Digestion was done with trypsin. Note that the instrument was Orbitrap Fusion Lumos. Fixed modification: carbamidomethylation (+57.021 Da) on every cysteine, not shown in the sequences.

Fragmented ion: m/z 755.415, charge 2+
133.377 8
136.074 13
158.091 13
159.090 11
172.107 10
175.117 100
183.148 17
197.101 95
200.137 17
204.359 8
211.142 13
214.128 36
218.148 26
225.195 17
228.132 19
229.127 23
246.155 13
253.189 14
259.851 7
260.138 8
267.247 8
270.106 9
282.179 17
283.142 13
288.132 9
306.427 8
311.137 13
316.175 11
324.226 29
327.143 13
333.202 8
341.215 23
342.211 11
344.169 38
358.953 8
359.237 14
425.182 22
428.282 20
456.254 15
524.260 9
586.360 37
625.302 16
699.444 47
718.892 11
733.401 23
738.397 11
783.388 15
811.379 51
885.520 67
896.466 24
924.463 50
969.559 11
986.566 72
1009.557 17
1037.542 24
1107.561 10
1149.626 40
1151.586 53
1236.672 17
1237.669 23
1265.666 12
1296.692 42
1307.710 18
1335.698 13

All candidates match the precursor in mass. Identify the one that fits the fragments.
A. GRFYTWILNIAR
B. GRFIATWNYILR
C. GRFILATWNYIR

A, that is, GRFYTWILNIAR. How many b and y ions does each candidate match? 17 for A, 5 for B and 5 for C.

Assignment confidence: 99%
Explained peaks: 136.074 = Imm-Y | 158.091 = y_1-NH3 | 159.090 = Imm-W | 175.117 = y_1 | 197.101 = b_2-NH3 | 200.137 = int. LN-CO | 214.128 = b_2 | 228.132 = int. LN | 229.127 = y_2-NH3 | 246.155 = y_2 | 260.138 = int. TW-CO | 283.142 = int. FY-CO | 288.132 = int. TW | 311.137 = int. FY | 333.202 = a_3 | 341.215 = int. ILN | 342.211 = y_3-NH3 | 344.169 = b_3-NH3 | 359.237 = y_3 | 456.254 = y_4-NH3 | 524.260 = b_4 | 586.360 = y_5 | 625.302 = b_5 | 699.444 = y_6 | 783.388 = a_6 | 811.379 = b_6 | 885.520 = y_7 | 896.466 = a_7 | 924.463 = b_7 | 986.566 = y_8 | 1037.542 = b_8 | 1149.626 = y_9 | 1151.586 = b_9 | 1296.692 = y_10 | 1307.710 = a_11 | 1335.698 = b_11